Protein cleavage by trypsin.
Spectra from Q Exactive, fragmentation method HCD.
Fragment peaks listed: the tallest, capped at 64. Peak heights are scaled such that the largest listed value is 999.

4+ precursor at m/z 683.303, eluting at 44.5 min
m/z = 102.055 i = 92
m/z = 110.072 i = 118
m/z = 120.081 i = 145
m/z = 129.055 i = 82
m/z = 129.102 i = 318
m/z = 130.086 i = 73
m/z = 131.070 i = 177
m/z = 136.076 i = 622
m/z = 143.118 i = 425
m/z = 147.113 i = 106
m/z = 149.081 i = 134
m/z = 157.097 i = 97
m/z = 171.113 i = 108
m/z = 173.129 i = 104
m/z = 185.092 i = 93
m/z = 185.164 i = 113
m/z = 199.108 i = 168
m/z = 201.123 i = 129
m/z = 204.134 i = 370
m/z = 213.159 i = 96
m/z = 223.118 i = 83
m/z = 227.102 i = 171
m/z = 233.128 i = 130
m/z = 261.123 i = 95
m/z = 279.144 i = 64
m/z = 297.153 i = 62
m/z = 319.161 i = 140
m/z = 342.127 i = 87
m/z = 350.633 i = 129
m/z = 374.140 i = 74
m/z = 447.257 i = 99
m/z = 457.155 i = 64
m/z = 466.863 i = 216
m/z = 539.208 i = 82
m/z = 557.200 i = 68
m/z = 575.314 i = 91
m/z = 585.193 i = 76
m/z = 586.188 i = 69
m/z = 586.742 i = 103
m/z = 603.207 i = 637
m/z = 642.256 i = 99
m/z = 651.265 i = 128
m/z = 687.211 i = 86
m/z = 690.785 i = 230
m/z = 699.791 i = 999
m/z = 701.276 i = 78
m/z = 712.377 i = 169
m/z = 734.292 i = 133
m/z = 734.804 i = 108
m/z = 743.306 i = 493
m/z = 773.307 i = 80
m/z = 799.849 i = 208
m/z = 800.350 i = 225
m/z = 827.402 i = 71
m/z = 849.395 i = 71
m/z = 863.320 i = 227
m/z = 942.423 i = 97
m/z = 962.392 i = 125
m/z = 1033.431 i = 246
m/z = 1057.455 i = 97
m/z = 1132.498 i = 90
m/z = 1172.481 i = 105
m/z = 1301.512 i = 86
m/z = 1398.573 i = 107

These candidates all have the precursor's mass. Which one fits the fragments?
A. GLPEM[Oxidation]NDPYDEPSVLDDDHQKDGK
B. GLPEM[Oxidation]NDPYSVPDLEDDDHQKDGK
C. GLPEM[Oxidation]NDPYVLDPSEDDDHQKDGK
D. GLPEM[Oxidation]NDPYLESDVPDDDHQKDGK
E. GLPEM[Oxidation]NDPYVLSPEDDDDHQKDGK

E, namely GLPEM[Oxidation]NDPYVLSPEDDDDHQKDGK. The b and y ions that match come to 13 for A, 13 for B, 16 for C, 13 for D and 22 for E.

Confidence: high
Ion assignments: {"y1": 147.113, "y2": 204.134, "y3": 319.161, "y4": 447.257, "y5": 575.314, "y6": 712.377, "y7": 827.402, "y8": 942.423, "y9": 1057.455, "y10": 1172.481, "y10^2": 586.742, "y11": 1301.512, "y11^2": 651.265, "y12": 1398.573, "y12^2": 699.791, "y12^3": 466.863, "y13^2": 743.306, "y14^2": 799.849, "b2": 171.113, "b7": 773.307, "b9": 1033.431, "b10": 1132.498, "y1-18": 129.102, "y1-17": 130.086, "y11-18^2": 642.256, "y12-18^2": 690.785, "a2": 143.118, "internal SP-28": 157.097, "internal LS-28": 173.129, "internal SP": 185.092, "internal VL-28": 185.164, "internal PE-28": 199.108, "internal LS": 201.123, "internal VL": 213.159, "internal PE": 227.102, "internal PY-28": 233.128, "internal PY": 261.123, "internal PED": 342.127, "internal PEM[Oxidation]": 374.140, "internal PEDD": 457.155, "internal PEM[Oxidation]ND": 603.207, "internal PEDDDD": 687.211, "imm(E)": 102.055, "imm(H)": 110.072, "imm(Y)": 136.076, "y14^2 13C": 800.350}